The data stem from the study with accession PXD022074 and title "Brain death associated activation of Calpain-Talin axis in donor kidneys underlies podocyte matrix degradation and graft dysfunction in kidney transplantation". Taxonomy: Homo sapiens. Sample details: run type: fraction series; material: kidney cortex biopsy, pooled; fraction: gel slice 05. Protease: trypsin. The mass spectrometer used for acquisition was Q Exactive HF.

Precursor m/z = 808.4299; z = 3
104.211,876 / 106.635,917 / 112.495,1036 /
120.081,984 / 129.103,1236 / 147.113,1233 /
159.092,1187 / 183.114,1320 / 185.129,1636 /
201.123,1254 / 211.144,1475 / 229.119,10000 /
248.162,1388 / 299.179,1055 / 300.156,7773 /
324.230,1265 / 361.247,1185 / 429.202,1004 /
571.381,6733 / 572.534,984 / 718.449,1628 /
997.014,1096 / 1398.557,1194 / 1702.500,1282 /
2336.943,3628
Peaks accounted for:
147.11: y1
248.16: y2
361.25: y3
571.38: y5
718.45: y6
229.12: b2
300.16: b3
129.10: y1-H2O
997.01: y16-H2O++
201.12: a2
185.13: int. AL
211.14: int. PL
324.23: int. PLL
429.20: int. DALE
120.08: Imm-F
159.09: Imm-W
Call: LDALEWESC[Carbamidomethyl]FNKVLFPLLTK, probability 90%
Modified residues: carbamidomethylation on C9; Elemental formula: C114H175N25O31S; Monoisotopic mass: 2422.2607 Da; Explained intensity: 77%; Bond coverage: 7 of 19; Taxon: Homo sapiens; Order not fixed by the main ion series: L1-D2, L4-L14, P16-L17